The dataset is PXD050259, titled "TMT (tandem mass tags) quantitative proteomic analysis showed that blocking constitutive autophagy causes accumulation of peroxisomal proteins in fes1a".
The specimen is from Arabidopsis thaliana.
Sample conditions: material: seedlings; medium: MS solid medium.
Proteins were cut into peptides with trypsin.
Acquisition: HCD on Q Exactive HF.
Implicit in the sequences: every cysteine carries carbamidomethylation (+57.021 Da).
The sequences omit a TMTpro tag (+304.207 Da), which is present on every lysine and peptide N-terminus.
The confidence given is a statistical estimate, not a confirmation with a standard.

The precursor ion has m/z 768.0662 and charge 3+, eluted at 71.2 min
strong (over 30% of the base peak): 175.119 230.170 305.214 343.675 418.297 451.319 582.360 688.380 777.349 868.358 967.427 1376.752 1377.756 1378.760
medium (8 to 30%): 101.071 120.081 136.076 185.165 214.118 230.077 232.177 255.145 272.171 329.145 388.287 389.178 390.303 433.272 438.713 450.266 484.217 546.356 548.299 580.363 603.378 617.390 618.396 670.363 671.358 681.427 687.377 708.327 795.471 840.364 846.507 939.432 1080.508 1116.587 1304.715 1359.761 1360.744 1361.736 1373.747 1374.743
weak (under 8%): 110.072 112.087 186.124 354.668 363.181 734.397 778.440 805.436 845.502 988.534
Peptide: GADCCVLVNDVNVMK (very high)
Molecular formula: C84[13C]14H166N22[15N]4O30S3 | Mass error: -0.4 ppm | Intensity explained: 27% | From protein: Ras-related protein RABG3c (RABG3C, Q9LW76) | Organism: Arabidopsis thaliana | Order not shown by the fragments: G1-A2, V8-V11
What each peak is:
m/z 305.214: intact tag
m/z 329.145: int(VND)
m/z 433.272: b2
m/z 451.319: y1
m/z 548.299: b3
m/z 582.360: y2
m/z 681.427: y3
m/z 708.327: b4
m/z 778.440: y4-NH3
m/z 795.471: y4
m/z 840.364: a5
m/z 868.358: b5
m/z 939.432: a6
m/z 967.427: b6
m/z 1080.508: b7